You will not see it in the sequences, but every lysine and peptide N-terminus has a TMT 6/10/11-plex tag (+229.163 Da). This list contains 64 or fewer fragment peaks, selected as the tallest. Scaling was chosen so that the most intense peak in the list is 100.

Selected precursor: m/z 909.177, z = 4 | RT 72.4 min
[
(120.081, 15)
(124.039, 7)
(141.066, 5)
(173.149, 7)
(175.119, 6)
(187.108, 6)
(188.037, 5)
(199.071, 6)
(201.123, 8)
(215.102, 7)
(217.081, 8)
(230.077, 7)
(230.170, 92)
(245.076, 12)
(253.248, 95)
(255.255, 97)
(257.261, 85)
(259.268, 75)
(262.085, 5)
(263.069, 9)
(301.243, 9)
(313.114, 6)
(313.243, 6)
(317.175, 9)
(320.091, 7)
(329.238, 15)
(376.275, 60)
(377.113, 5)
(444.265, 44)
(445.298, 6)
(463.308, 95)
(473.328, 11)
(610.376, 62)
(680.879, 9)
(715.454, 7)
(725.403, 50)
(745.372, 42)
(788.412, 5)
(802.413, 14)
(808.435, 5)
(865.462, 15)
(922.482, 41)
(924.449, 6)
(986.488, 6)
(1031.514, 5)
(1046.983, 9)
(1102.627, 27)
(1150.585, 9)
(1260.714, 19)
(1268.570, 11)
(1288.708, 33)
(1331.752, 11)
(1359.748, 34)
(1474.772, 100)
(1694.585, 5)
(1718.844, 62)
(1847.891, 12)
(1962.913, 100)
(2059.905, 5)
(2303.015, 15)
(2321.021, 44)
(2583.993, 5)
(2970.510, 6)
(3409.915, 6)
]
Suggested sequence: VDWDKWADEDEDEGGDVDLGGM[Oxidation]DFSK
Probability correct: 99%
PTMs: oxidation on M22
Chemical formula: C149[13C]12H236N33[15N]3O57S
Intensity explained: 68%
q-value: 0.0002
Organism: Pisum sativum
Order taken from the database: W3-D4, E13-D16, V17-L19, G20-M22
Fragment matches: 120.081 (imm. F); 187.108 (internal DV-CO); 215.102 (internal DV); 217.081 (internal DE-CO); 230.077 (internal GGD); 230.170 (cleaved tag); 245.076 (internal DE); 262.085 (internal GGM[Oxidation]); 263.069 (internal M[Oxidation]D); 301.243 (a1); 320.091 (internal GM[Oxidation]D); 329.238 (b1); 376.275 (y1); 377.113 (internal GGM[Oxidation]D); 444.265 (b2); 445.298 (y2-H2O); 463.308 (y2); 610.376 (y3); 725.403 (y4); 745.372 (b4); 802.413 (b9(2+)); 808.435 (y5-CH4SO); 865.462 (y6-CH4SO); 922.482 (y7-CH4SO); 924.449 (b11(2+)); 986.488 (y7); 1102.627 (b5); 1260.714 (a6); 1288.708 (b6); 1331.752 (a7); 1359.748 (b7); 1474.772 (b8); 1718.844 (b10); 1847.891 (b11); 1962.913 (b12); 2303.015 (b16-H2O); 2321.021 (b16)

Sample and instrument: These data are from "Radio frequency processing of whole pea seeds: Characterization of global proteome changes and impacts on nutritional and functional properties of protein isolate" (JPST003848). Source species: Lathyrus oleraceus subsp. oleraceus. Sample conditions: material: seed protein isolate. Digestion: trypsin. These spectra were measured on Q Exactive.